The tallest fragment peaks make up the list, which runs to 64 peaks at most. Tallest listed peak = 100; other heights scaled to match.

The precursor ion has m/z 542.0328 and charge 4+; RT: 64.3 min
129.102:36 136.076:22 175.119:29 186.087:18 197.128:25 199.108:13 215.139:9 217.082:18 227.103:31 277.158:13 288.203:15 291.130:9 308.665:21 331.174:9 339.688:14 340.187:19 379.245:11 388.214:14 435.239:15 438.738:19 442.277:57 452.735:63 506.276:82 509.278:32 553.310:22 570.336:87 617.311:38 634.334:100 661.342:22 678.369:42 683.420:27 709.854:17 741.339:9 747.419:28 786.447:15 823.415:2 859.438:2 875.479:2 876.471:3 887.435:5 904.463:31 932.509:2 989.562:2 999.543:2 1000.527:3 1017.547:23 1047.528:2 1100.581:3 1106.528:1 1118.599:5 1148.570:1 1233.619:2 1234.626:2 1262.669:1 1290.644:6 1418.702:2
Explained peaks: 175.12 (y1 +R); 288.20 (y2 +L); 435.24 (y3 +M(+15.99)); 506.28 (y4 +A); 634.33 (y5 +Q); 747.42 (y6 +I); 875.48 (y7 +Q); 1047.53 (y9 +DG); 1148.57 (y10 +T); 379.25 (b3 +KIH); 678.37 (b6 +NAN); 339.69 (b6++); 388.21 (b7++ +P); 904.46 (b8 +E); 452.74 (b8++); 1017.55 (b9 +L); 509.28 (b9++); 1118.60 (b10 +T); 1233.62 (b11 +D); 617.31 (b11++); 1290.64 (b12 +G); 1418.70 (b13 +Q); 709.85 (b13++); 442.28 (y4-CH4SO); 570.34 (y5-CH4SO); 683.42 (y6-CH4SO); 661.34 (b6-NH3); 331.17 (b6-NH3++); 887.44 (b8-NH3); 999.54 (b9-H2O); 1000.53 (b9-NH3); 1100.58 (b10-H2O); 876.47 (a8); 186.09 (internal NA); 197.13 (internal LT-H2O); 199.11 (internal PE-CO); 215.14 (internal LT); 217.08 (internal TD); 227.10 (internal PE); 340.19 (internal PEL); 1234.63 (b11 isotope)
Possible sequences:
1. KIHNANPELTDGQIQAM(+15.99)LR, probability 0.99
Mods: oxidation on M17; Molecular formula: C91H153N29O30S; Intensity explained: 84%; Backbone bonds with an ion: 14 of 18; Precursor neutral mass: 2164.102 Da

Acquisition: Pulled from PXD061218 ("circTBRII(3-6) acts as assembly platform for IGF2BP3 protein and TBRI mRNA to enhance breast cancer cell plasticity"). The sample is from Homo sapiens. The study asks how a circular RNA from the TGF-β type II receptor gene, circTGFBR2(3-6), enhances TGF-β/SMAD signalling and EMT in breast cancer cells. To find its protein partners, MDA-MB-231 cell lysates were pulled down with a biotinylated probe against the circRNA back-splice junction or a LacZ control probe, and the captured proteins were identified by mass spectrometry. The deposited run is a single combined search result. Sample details: strain: MDA-MB-231; material: cell lysate; extract: RNA pull-down with biotinylated antisense probe, on-bead tryptic digest. Enzymatic digestion was performed using trypsin. Mass spectrometer Orbitrap Exploris 480, fragmentation HCD.